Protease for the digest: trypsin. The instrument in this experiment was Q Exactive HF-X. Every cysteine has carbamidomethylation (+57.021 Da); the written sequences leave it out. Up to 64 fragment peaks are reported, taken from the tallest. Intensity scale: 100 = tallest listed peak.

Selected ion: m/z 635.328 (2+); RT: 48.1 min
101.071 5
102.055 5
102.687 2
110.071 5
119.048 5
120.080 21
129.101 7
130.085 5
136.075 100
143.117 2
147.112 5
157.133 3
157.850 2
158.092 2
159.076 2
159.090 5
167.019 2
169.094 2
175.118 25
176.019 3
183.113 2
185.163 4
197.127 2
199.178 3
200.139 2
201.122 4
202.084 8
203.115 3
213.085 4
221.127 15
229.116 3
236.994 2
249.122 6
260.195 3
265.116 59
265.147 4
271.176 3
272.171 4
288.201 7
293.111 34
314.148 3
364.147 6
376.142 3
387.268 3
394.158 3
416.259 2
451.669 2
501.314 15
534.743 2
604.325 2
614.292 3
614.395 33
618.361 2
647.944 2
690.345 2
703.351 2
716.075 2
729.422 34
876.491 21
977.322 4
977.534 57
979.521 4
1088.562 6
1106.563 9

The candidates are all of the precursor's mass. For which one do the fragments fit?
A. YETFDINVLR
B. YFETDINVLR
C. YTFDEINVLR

YETFDINVLR (A). The number of matched b and y ions is 10 for A, 7 for B and 7 for C.

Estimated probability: 99%
Peak annotations: 136.08 (imm Y), 265.12 (a2), 977.53 (y8), 729.42 (y6), 293.11 (b2), 614.40 (y5), 175.12 (y1), 120.08 (imm F), 876.49 (y7), 501.31 (y4), 221.13 (TF-CO internal), 288.20 (y2), 364.15 (TFD internal), 1088.56 (y9-H2O), 249.12 (TF internal), 102.06 (imm E), 201.12 (DI-CO internal), 229.12 (DI internal), 271.18 (y2-NH3), 387.27 (y3), 394.16 (b3), 158.09 (y1-NH3)